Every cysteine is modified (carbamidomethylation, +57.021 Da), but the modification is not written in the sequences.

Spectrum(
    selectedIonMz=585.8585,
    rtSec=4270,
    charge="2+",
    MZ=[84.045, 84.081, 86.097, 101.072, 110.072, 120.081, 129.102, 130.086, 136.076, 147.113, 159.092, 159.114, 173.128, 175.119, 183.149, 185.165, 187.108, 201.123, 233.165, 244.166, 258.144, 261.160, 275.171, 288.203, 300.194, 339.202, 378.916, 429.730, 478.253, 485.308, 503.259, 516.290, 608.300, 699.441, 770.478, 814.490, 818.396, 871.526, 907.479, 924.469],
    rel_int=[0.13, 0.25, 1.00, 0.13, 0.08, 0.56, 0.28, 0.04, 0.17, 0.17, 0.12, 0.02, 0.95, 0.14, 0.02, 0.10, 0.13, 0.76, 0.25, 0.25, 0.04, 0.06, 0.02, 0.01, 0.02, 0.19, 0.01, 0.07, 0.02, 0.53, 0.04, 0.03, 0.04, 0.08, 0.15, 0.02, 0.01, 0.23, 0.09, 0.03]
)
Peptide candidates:
#1 SLVTALTPLQK (99%)
PTMs: none
Elemental formula: C53H95N13O16
Monoisotopic mass: 1169.7020 Da
Mass error: +0.4 ppm
Matched intensity: 69%
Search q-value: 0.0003
Neutral mass: 1169.702 Da
Order taken from the database: S1-L2, L6-T7, P8-L9
Marked peaks: 84.05: Imm-Q-17, 84.08: Imm-K-17, 86.10: Imm-L/I, 101.07: Imm-Q, 129.10: y1-18, 130.09: y1-17, 147.11: y1, 173.13: a2, 201.12: b2, 258.14: y2-17, 275.17: y2, 300.19: b3, 339.20: int PLQ, 485.31: y4, 699.44: y6, 770.48: y7, 871.53: y8

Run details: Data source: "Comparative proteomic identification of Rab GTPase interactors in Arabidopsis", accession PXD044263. The sample derives from Arabidopsis thaliana. Sample conditions: strain: Col-0; material: roots; treatment: naphthyl acetic acid; dose: 5 µM; time: 3 days after treatment (17 days growth); medium: 0.3x Murashige and Skoog, 1% sucrose, liquid; extract: anti-GFP co-immunoprecipitation of crosslinked microsomes. Digestion was done with trypsin. MS instrument: Q Exactive.